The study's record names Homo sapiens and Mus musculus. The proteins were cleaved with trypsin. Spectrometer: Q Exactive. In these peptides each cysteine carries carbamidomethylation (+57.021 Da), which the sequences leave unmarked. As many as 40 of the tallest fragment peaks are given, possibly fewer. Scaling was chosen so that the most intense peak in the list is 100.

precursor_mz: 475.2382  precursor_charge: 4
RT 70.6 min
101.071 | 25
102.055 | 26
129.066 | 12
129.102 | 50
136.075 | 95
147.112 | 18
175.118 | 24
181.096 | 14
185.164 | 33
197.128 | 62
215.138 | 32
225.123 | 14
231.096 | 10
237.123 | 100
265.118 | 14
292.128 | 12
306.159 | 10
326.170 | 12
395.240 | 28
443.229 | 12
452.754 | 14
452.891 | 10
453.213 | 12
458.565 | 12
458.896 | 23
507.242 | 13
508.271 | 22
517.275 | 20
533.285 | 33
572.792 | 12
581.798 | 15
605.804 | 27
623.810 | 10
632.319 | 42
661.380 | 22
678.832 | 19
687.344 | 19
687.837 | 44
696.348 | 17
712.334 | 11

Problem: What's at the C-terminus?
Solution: The residue is arginine (R).

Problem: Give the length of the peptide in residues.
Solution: 15 residues.

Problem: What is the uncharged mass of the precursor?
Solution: Subtract 1.00728 from the m/z and multiply the result by 4: 1896.924 Da.

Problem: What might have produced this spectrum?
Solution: {"ELTYQTEEDKKNLMR": "99%"}

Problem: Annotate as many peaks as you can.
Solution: 101.071 = immonium Q, 102.055 = a1, 136.075 = immonium Y, 175.118 = y1, 215.138 = a2, 225.123 = b2-H2O, 231.096 = internal-TE, 237.123 = internal-TY-CO, 265.118 = internal-TY, 292.128 = internal-YQ, 306.159 = y2, 326.170 = b3-H2O, 395.240 = y6^2+, 452.754 = y7^2+, 507.242 = b4, 508.271 = y8-H2O^2+, 517.275 = y8^2+, 533.285 = y4, 572.792 = y9-H2O^2+, 581.798 = y9^2+, 623.810 = y10-NH3^2+, 632.319 = y10^2+, 661.380 = y5, 687.344 = y11-H2O^2+, 687.837 = y11-NH3^2+, 696.348 = y11^2+

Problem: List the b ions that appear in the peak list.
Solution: b4.

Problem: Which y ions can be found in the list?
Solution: y1, y2, y4, y5, y6, y7, y8, y9, y10 and y11.

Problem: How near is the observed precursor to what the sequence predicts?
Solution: Theoretical m/z = 475.2386, thus error = -0.8 ppm.

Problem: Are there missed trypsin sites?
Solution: 2, namely after K10 and K11.